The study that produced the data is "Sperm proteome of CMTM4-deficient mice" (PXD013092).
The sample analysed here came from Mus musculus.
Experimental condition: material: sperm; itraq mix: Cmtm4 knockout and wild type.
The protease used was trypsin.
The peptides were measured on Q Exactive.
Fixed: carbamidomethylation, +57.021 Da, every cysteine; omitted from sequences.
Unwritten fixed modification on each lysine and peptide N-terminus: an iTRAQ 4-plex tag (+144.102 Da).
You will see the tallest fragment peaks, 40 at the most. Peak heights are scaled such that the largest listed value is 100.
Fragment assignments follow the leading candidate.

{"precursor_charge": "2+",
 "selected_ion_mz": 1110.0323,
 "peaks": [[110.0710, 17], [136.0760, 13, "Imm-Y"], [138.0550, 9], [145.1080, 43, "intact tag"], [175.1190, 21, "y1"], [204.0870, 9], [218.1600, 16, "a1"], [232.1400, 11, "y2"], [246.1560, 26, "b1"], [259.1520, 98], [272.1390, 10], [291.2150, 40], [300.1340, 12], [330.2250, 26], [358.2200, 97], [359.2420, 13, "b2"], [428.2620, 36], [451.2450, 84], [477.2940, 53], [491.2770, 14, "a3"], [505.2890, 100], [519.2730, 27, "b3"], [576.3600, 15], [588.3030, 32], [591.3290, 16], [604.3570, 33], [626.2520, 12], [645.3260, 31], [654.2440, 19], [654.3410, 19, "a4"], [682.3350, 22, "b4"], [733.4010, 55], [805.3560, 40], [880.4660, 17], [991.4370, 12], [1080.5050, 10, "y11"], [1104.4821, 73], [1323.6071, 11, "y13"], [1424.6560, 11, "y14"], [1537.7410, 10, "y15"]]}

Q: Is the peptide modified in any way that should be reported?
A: No, nothing to report.

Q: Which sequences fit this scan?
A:
* TICYITGWGETQGTFGAGR (99%)

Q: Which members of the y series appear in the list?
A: y1, y2, y11, y13, y14 and y15.

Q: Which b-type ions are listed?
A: b1, b2, b3 and b4.

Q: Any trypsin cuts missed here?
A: No, none.

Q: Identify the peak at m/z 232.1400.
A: m/z 232.1400 is labelled y2, which refers to the last 2 residues (GR), charge 1+.